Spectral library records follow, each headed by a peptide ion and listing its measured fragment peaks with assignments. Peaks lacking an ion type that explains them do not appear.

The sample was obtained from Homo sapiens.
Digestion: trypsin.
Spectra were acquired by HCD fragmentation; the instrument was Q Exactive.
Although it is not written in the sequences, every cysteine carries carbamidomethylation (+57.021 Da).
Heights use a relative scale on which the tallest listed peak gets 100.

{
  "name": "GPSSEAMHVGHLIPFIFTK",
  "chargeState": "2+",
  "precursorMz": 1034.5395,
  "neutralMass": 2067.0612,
  "mzs": [110.071, 120.081, 129.102, 130.086, 147.113, 217.133, 230.150, 245.128, 248.160, 308.172, 358.212, 395.228, 421.255, 505.280, 508.312, 511.214, 545.740, 602.281, 606.328, 655.381, 658.823, 660.265, 707.350, 734.421, 752.432, 769.327, 779.311, 780.883, 797.322, 805.947, 837.425, 865.516, 868.396, 896.391, 910.958, 911.460, 953.409, 978.599, 1025.528, 1026.031, 1062.474, 1090.471, 1115.659, 1172.681, 1175.562, 1203.555, 1271.754, 1288.646, 1298.630, 1316.640, 1408.808, 1539.847, 1560.761, 1673.845],
  "intensities": [6, 4, 10, 4, 12, 12, 5, 30, 22, 4, 24, 43, 4, 9, 15, 4, 6, 14, 6, 4, 21, 4, 6, 6, 100, 9, 4, 15, 25, 4, 10, 12, 9, 34, 5, 7, 9, 7, 6, 9, 4, 16, 6, 27, 9, 37, 11, 11, 6, 85, 15, 5, 8, 9],
  "ann": ["immonium H", "immonium F", "y1-H2O+", "y1-NH3+", "y1+", "int PF-CO", "y2-H2O+", "int PF", "y2+", "int GHL", "int IPF", "y3+", "int GHLI", "int PFIF", "y4+", "b6-H2O+", "b11++", "b12++", "int PFIFT", "y5+", "b13++", "b7+", "b14++", "y6-H2O+", "y6+", "a8+", "b8-H2O+", "b15++", "b8+", "y14++", "b16++", "y7+", "a9+", "b9+", "b17++", "b17++ isotope", "b10+", "y8+", "parent-H2O++", "parent-NH3++", "a11+", "b11+", "y9+", "y10+", "a12+", "b12+", "y11+", "a13+", "b13-H2O+", "b13+", "y12+", "y13+", "b15+", "b16+"]
}
Certainty: firm, 99%

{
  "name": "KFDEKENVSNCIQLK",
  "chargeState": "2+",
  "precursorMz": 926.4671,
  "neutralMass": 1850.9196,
  "mzs": [129.102, 147.113, 242.149, 260.197, 276.170, 362.111, 370.244, 371.228, 373.186, 388.255, 391.197, 501.339, 502.227, 520.240, 648.334, 661.366, 676.300, 724.332, 731.368, 732.842, 759.365, 775.414, 777.374, 788.355, 788.877, 796.872, 853.411, 853.909, 862.444, 891.419, 917.462, 917.952, 961.509, 962.495, 973.461, 990.485, 1075.555, 1077.527, 1186.583, 1191.555, 1204.597, 1332.692, 1351.596, 1461.733, 1464.678, 1576.755, 1592.742],
  "intensities": [88, 24, 10, 43, 9, 12, 22, 27, 10, 41, 46, 18, 10, 29, 43, 13, 9, 9, 10, 11, 26, 19, 20, 12, 22, 29, 21, 25, 100, 18, 27, 69, 24, 18, 13, 51, 48, 13, 11, 11, 58, 32, 12, 28, 27, 18, 16],
  "ann": ["y1-H2O+", "y1+", "int IQ", "y2+", "b2+", "int SNC", "y3-H2O+", "y3-NH3+", "b3-H2O+", "y3+", "b3+", "y4+", "b4-H2O+", "b4+", "b5+", "y5+", "b11++", "b12-NH3++", "y12++", "b12++", "b6-H2O+", "y6+", "b6+", "b13-NH3++", "y13++", "b13++", "b14++", "y14-NH3++", "y7+", "b7+", "parent-H2O++", "parent-NH3++", "y8+", "a8+", "b8-NH3+", "b8+", "y9+", "b9+", "y10-H2O+", "b10+", "y10+", "y11+", "b11+", "y12+", "b12+", "y13+", "b13+"]
}
Certainty: firm, 99%

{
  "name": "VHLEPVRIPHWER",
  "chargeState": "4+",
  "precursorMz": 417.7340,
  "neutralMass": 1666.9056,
  "mzs": [102.055, 110.071, 159.091, 175.119, 209.140, 215.139, 223.155, 237.112, 237.134, 243.134, 251.150, 304.161, 350.219, 362.182, 380.192, 392.966, 393.217, 397.224, 488.757, 490.240, 497.272, 523.619, 546.805, 586.819, 595.331, 627.299, 650.847, 659.853, 700.423, 716.396, 724.351, 837.436],
  "intensities": [6, 90, 15, 28, 11, 23, 13, 9, 32, 8, 14, 13, 5, 7, 5, 61, 46, 30, 5, 54, 4, 15, 7, 5, 100, 7, 6, 27, 5, 18, 14, 4],
  "ann": ["immonium E", "immonium H", "immonium W", "y1+", "a2+", "int LE-CO", "int HL-CO", "y3-NH3++", "b2+", "int LE", "int HL", "y2+", "b3+", "int HLE-H2O", "int HLE", "y12++++", "y12++++ isotope", "y9+++", "y7-NH3++", "y3+", "y7++", "y12+++", "y8++", "y9-NH3++", "y9++", "y4+", "y10-H2O++", "y10++", "int PVRIPH", "y11++", "y5+", "y6+"]
}
Certainty: firm, 99%